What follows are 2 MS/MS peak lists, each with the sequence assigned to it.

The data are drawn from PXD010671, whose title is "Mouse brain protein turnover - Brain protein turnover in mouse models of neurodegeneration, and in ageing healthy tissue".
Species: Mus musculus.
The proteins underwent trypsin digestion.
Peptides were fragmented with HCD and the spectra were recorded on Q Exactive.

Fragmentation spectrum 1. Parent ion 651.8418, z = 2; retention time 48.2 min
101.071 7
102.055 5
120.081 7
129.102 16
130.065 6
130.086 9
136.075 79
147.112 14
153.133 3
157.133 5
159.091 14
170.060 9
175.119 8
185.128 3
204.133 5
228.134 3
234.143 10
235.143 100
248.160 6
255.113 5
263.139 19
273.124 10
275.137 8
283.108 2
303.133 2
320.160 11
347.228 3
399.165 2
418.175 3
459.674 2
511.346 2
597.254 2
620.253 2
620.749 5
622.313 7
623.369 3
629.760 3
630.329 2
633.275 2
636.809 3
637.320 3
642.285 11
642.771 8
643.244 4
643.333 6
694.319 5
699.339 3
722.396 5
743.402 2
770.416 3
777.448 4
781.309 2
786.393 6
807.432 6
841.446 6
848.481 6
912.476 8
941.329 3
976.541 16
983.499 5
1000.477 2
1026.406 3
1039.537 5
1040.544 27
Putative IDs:
* YVGAAAM[+15.9949]YLISK [0.99]
Precursor error: +0.1 ppm
Matched intensity: 61%
Bonds covered: 9 of 11
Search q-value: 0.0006
Organism: Mus musculus
Stretches of unproven order: Y1-V2, Y8-L9
Labelled peaks:
a2+	235.143
Y immonium	136.075
y10+	1040.544
b2+	263.139
y10-CH4SO+	976.541
y1-H2O+	129.102
y1+	147.112
b3+	320.160
y2+	234.143
y1-NH3+	130.086
y8+	912.476
y8-CH4SO+	848.481
parent-NH3++	643.333
y7+	841.446
y7-CH4SO+	777.448
y6+	770.416
int(VGA)	228.134
y5+	623.369
y3+	347.228

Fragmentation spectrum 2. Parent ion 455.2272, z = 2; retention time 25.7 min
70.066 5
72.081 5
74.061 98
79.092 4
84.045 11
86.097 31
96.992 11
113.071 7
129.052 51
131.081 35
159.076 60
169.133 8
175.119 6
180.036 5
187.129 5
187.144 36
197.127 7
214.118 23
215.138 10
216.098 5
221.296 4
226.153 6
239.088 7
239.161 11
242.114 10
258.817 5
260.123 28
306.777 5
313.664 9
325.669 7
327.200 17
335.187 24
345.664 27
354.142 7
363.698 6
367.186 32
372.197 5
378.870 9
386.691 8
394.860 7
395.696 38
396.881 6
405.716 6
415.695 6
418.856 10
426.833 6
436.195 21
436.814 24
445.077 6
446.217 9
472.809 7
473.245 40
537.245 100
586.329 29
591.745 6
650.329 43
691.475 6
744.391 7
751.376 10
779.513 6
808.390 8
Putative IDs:
* TGTLTM[+15.9949]NR [0.99]
Precursor error: +1.4 ppm
Matched intensity: 63%
Bonds covered: 6 of 7
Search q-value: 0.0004
Stretches of unproven order: M6-N7
Labelled peaks:
y4+	537.245
a1+	74.061
b2+	159.076
y5+	650.329
y4-CH4SO+	473.245
y7-H2O++	395.696
int(TL-CO)	187.144
a2+	131.081
y6-H2O++	367.186
L/I immonium	86.097
y5-CH4SO+	586.329
b3+	260.123
y3+	436.195
b3-H2O+	242.114
int(TL)	215.138
y6+	751.376
parent-H2O++	446.217
y7+	808.390
int(TL-H2O)	197.127
y5++	325.669
y1+	175.119
y3-CH4SO+	372.197